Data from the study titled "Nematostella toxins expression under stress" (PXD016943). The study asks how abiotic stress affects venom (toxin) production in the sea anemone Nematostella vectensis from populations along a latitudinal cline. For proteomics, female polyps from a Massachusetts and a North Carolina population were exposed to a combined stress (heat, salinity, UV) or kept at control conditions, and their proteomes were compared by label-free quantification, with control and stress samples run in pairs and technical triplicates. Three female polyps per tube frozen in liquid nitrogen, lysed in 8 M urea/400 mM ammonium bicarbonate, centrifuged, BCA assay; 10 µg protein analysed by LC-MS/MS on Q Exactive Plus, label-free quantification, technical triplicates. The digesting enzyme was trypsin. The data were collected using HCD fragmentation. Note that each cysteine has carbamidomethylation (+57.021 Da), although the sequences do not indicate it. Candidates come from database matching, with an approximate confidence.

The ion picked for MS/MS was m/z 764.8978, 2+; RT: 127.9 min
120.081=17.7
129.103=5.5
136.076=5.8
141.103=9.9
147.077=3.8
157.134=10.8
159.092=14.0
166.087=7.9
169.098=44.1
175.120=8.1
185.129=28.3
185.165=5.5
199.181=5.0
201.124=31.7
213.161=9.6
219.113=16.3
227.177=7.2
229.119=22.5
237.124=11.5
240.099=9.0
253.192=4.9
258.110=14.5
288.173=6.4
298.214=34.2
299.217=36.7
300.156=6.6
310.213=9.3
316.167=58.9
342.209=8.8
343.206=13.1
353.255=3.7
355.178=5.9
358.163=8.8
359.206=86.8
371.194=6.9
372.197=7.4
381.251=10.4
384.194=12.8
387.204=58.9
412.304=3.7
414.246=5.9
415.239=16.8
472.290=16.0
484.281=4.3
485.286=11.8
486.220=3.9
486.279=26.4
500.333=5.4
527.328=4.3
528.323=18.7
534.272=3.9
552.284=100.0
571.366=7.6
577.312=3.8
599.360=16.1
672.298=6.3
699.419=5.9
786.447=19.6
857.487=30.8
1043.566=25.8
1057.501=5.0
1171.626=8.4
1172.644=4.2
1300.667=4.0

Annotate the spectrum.
159.092 [W immonium], 175.120 [y1], 201.124 [a2], 229.119 [b2], 358.163 [b3], 359.206 [y3], 371.194 [internal-IEQ], 472.290 [y4], 486.220 [b4], 577.312 [y10-H2O 2+], 672.298 [b5], 699.419 [y6], 786.447 [y7], 857.487 [y8], 1043.566 [y9], 1057.501 [b9], 1171.626 [y10], 1300.667 [y11]

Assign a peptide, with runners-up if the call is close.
{"DIEQWASNLLPSR": "99%"}

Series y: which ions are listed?
y1, y3, y4, y6, y7, y8, y9, y10 and y11.

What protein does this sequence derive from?
40S ribosomal protein S15a (NEMVEDRAFT_v1g159589, A7RJV0), residues 85 to 97.

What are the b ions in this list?
b2, b3, b4, b5 and b9.